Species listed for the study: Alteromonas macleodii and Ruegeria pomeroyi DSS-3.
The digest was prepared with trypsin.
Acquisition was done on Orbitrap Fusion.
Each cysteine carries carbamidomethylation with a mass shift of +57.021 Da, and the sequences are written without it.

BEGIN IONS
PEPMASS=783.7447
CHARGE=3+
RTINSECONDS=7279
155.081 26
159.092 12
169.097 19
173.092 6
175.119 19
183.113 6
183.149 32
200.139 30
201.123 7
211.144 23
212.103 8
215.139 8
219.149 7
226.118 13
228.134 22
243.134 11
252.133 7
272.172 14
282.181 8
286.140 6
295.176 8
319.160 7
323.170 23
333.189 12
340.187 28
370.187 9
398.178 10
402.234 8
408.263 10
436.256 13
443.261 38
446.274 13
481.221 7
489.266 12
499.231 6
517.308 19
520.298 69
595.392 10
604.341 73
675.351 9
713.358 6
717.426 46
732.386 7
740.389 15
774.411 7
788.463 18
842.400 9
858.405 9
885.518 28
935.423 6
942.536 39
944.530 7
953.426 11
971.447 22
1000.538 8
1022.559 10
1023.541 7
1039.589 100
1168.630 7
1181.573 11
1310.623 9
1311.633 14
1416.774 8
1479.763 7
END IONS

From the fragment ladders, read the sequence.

From precursor m/z 783.7447 and charge 3+, the neutral mass comes to 2348.212 Da.

With water plus a proton (19.018) as the starting point, the y ladder from the C-terminus reads:
y1 175.119: +156.101 = R
y3 333.189: +158.070 = possibly A + S, or G + T
y4 446.274: +113.085 = L/I
y5 517.308: +71.034 = A
y6 604.341: +87.033 = S
y7 717.426: +113.085 = L/I
y8 788.463: +71.037 = A
y9 885.518: +97.055 = P
y10 942.536: +57.018 = G
y11 1039.589: +97.053 = P
y12 1168.630: +129.041 = E
Subtract the last y ion from the whole peptide (MH+): 1180.59 = an unread stretch

b series, N-terminal residue first, counted from a proton (1.007):
b2 155.081: +154.074 = possibly G + P
b3 212.103: +57.022 = G
b4 398.178: +186.075 = W
b5 499.231: +101.053 = T
b7 713.358: +214.127 = possibly L/I + T
b8 842.400: +129.042 = E
b9 971.447: +129.047 = E
b11 1181.573: +210.126 = possibly L/I + P
b12 1310.623: +129.050 = E

So far the sequence reads <154.074>GWT<214.127>EE<210.126>EPGPALSAL<158.070>R, with masses in place of the unread parts. L stands for leucine or isoleucine, which have the same mass.

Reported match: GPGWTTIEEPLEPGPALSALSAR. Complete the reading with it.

154.074 Da is GP, whose residues add up to 154.074.
214.127 Da is TI, whose residues add up to 214.132.
210.126 Da is PL, whose residues add up to 210.137.
158.070 Da is SA, whose residues add up to 158.069.
The whole peptide comes to 2348.201 Da, against 2348.212 measured.

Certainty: highly likely, 90%
Marked peaks: 175.12 y1, 333.19 y3, 446.27 y4, 517.31 y5, 604.34 y6, 717.43 y7, 788.46 y8, 885.52 y9, 443.26 y9(2+), 942.54 y10, 1039.59 y11, 520.30 y11(2+), 1168.63 y12, 732.39 y21(3+), 155.08 b2, 212.10 b3, 398.18 b4, 499.23 b5, 713.36 b7, 842.40 b8, 971.45 b9, 1181.57 b11, 1310.62 b12, 1022.56 y11-NH3, 481.22 b5-H2O, 370.19 a4, 169.10 int PA, 183.11 int LS-H2O, 183.15 int PL-CO, 201.12 int LS, 211.14 int PL, 215.14 int TI, 226.12 int GPA, 243.13 int IE, 252.13 int PGP, 282.18 int PAL, 323.17 int PGPA, 340.19 int EPL, 436.26 int PGPAL, 159.09 Imm-W, 1311.63 b12 13C